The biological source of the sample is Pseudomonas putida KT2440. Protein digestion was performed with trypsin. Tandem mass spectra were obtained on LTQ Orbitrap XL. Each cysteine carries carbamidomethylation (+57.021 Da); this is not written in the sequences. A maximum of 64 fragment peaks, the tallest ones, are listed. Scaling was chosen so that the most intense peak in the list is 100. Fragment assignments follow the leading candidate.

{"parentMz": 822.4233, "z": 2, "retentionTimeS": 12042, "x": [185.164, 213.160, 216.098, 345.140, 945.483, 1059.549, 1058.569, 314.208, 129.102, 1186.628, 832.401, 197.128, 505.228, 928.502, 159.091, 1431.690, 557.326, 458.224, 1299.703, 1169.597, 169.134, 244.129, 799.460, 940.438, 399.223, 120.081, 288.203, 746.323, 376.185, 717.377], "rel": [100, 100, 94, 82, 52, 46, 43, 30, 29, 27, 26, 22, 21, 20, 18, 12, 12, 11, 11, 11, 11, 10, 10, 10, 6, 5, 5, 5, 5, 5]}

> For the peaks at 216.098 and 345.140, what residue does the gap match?
The interval measures 129.042 and matches glutamate (E), residue mass 129.043.

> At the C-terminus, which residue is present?
Lysine [K].

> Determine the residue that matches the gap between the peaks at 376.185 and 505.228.
The step is 129.043; glutamate (E) has residue mass 129.043 and matches it.

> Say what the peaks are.
- 376.185: y(4)
- 505.228: y(5) +E
- 717.377: y(7) +LV
- 832.401: y(8) +D
- 945.483: y(9) +I
- 1058.569: y(10) +I
- 1186.628: y(11) +Q
- 1299.703: y(12) +L
- 216.098: b(2) +SQ
- 345.140: b(3) +E
- 458.224: b(4) +L
- 129.102: y(1)-H2O
- 1169.597: y(11)-NH3
- 185.164: internal LV-CO
- 213.160: internal LV
- 399.223: internal LVEG

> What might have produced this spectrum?
SQELQIIDLVEGDGK, 90%

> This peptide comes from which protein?
Peptidyl-prolyl cis-trans isomerase (PP_4313, Q88EY7), residues 2 to 16.

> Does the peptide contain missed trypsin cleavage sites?
Missed cleavages: none.